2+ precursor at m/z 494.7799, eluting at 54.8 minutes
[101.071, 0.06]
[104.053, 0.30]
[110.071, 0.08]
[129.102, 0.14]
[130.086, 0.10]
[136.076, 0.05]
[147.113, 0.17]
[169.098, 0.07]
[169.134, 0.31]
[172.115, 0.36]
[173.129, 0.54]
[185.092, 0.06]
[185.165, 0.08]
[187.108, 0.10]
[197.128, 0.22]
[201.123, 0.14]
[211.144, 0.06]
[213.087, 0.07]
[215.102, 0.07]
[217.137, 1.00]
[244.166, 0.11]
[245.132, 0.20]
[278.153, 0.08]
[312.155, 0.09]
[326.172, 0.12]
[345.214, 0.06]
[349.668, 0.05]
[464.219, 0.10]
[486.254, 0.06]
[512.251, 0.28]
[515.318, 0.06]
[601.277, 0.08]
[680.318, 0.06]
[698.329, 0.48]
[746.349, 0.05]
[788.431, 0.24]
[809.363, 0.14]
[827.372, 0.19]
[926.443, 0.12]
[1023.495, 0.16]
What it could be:
1. TVSWAVTPK - confident, 99%
Mods: none
Elemental formula: C46H73N11O13
Monoisotopic mass: 987.5389 Da
Precursor mass error: +6.4 ppm
Intensity explained: 23%
Bond coverage: 5 of 8
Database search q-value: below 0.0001
Measured neutral mass: 987.545 Da
Order not fixed by the main ion series: T1-V2, S3-W4, A5-V6
Labelled peaks:
[101.071, 0.06] "?"
[104.053, 0.30] "?"
[110.071, 0.08] "?"
[129.102, 0.14] "y1-H2O"
[130.086, 0.10] "y1-NH3"
[136.076, 0.05] "?"
[147.113, 0.17] "y1"
[169.098, 0.07] "?"
[169.134, 0.31] "?"
[172.115, 0.36] "?"
[173.129, 0.54] "a2"
[185.092, 0.06] "?"
[185.165, 0.08] "?"
[187.108, 0.10] "?"
[197.128, 0.22] "?"
[201.123, 0.14] "b2"
[211.144, 0.06] "?"
[213.087, 0.07] "?"
[215.102, 0.07] "?"
[217.137, 1.00] "?"
[244.166, 0.11] "y2"
[245.132, 0.20] "?"
[278.153, 0.08] "?"
[312.155, 0.09] "?"
[326.172, 0.12] "?"
[345.214, 0.06] "y3"
[349.668, 0.05] "?"
[464.219, 0.10] "?"
[486.254, 0.06] "?"
[512.251, 0.28] "?"
[515.318, 0.06] "y5"
[601.277, 0.08] "?"
[680.318, 0.06] "?"
[698.329, 0.48] "?"
[746.349, 0.05] "?"
[788.431, 0.24] "y7"
[809.363, 0.14] "?"
[827.372, 0.19] "?"
[926.443, 0.12] "?"
[1023.495, 0.16] "?"
Probably co-isolated: MIVDPVEPHGEMK, charge 3, m/z 494.58; its peaks: b2 at 245.132, y2 at 278.153, y4 at 464.219, y5 at 601.277, y6 at 698.329, y7 at 827.372, y8 at 926.443, y9 at 1023.495

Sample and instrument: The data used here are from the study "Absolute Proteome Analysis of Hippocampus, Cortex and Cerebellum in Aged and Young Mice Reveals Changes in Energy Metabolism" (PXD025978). Material from Mus musculus was analysed. Cleaved with trypsin. Spectra from Q Exactive HF, fragmentation method HCD.